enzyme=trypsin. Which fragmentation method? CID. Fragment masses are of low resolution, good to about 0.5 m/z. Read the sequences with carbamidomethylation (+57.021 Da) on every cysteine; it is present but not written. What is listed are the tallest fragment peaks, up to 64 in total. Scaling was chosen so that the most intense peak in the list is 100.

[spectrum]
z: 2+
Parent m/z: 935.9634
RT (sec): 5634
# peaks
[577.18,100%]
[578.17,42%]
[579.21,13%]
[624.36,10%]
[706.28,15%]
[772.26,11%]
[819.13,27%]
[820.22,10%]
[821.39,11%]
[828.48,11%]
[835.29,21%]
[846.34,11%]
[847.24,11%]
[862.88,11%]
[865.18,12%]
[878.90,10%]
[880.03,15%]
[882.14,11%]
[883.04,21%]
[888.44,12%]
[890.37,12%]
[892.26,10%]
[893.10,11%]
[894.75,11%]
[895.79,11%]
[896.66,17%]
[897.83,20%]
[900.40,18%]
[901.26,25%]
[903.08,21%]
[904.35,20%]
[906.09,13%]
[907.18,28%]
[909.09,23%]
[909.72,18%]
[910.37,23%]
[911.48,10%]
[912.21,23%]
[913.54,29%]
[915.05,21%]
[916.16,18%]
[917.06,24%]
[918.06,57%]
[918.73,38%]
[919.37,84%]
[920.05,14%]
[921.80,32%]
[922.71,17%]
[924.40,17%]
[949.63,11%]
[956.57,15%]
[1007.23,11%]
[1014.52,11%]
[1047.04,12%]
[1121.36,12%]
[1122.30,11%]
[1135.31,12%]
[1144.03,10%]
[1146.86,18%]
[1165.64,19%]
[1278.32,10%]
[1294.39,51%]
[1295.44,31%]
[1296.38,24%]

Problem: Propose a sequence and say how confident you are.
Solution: {"DLVFFQNGMLEPWFK": "confident, 99%"}

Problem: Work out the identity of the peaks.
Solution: y4 577.18; y4 isotope 578.17; y5 706.28; y6 819.13; y6 isotope 820.22; b7-18 846.34; b7-17 847.24; b8-17 904.35; y8 1007.23; y9 1121.36; b10 1165.64; b11 1294.39; b11 isotope 1295.44

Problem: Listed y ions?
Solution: y4, y5, y6, y8 and y9.

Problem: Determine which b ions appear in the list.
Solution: b10 and b11.

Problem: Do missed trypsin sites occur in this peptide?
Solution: It has none.